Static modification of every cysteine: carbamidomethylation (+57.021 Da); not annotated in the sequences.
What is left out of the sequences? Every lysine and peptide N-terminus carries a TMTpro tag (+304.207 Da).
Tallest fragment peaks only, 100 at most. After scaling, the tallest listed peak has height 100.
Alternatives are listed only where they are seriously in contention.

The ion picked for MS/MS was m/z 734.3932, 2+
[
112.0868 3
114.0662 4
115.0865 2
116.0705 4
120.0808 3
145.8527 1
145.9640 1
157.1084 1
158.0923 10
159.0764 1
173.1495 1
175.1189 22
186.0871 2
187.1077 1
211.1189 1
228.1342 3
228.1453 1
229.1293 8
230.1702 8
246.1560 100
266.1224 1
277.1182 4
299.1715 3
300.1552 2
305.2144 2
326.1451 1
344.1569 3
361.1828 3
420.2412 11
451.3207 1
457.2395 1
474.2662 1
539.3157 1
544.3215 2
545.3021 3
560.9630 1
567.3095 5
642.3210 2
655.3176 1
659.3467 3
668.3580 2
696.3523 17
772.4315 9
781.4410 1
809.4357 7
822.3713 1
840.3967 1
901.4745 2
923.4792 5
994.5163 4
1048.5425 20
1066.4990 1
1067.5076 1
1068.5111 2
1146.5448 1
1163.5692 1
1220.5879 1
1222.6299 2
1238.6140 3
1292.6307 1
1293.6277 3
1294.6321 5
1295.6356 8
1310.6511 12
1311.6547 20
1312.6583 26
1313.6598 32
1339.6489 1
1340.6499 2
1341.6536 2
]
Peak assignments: 175.1189 = y1 +R | 246.1560 = y2 +A | 361.1828 = y3 +N[Deamidated] | 474.2662 = y4 +L | 545.3021 = y5 +A | 659.3467 = y6 +N | 772.4315 = y7 +L | 901.4745 = y8 +E | 1048.5425 = y9 +F | 420.2412 = b1 +D | 567.3095 = b2 +F | 696.3523 = b3 +E | 809.4357 = b4 +L | 923.4792 = b5 +N | 994.5163 = b6 +A | 1222.6299 = b8 +LN[Deamidated] | 157.1084 = y1-H2O | 158.0923 = y1-NH3 | 228.1453 = y2-H2O | 229.1293 = y2-NH3 | 344.1569 = y3-NH3 | 457.2395 = y4-NH3 | 642.3210 = y6-NH3 | 539.3157 = a2 | 668.3580 = a3 | 781.4410 = a4 | 186.0871 = NA internal | 228.1342 = LN internal | 277.1182 = FE internal | 299.1715 = LNA internal | 300.1552 = ALN[Deamidated] internal | 112.0868 = Imm-R-NH3 | 120.0808 = Imm-F | 305.2144 = intact tag
Best match: DFELNALN[Deamidated]AR
P(correct): 99%
Mods: deamidation on N8; Bond coverage: 9 of 9; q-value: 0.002; Observed mass: 1466.772 Da; Stretches of unproven order: none

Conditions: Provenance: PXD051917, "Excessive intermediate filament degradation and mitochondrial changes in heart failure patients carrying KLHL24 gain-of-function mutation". Organism: Homo sapiens. Protein cleavage by trypsin. The peptide ions were fragmented by HCD; the mass spectrometer was Orbitrap Exploris 480.